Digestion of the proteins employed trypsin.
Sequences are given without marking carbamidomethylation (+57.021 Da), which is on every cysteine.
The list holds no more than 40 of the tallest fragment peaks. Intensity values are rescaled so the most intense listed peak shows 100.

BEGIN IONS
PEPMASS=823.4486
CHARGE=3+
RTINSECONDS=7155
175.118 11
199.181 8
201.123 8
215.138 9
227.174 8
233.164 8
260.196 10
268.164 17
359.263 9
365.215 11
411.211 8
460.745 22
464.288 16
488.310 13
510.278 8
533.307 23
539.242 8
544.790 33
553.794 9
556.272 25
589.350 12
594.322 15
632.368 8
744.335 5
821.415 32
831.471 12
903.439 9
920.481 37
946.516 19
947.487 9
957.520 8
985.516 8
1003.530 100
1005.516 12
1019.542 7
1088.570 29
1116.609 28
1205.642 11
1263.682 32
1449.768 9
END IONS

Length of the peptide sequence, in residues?
Residue count: 24.

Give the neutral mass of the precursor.
That works out to 2467.324 Da: (m/z − 1.00728) × 3.

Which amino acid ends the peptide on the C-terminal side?
Lysine [K].

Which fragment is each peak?
y2 = 260.196; y3 = 359.263; y4 = 488.310; y5 = 589.350; y7 = 831.471; y8 = 946.516; y9 = 1003.530; y10 = 1116.609; y11 = 1263.682; y13 = 1449.768; b6 = 556.272; b9 = 821.415; b10 = 920.481; b11 = 1019.542; b13 = 1205.642; y9-H2O = 985.516; b6-NH3 = 539.242; b10-NH3 = 903.439; b12-H2O = 1088.570; internal-LT = 215.138; internal-PAV = 268.164; internal-PPAV = 365.215; internal-PPAVV = 464.288

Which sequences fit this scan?
LGANEAPPAVVSVFLGDELTEVLK
Confidence: 99%
Other contenders: none

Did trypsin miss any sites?
Missed sites: 0.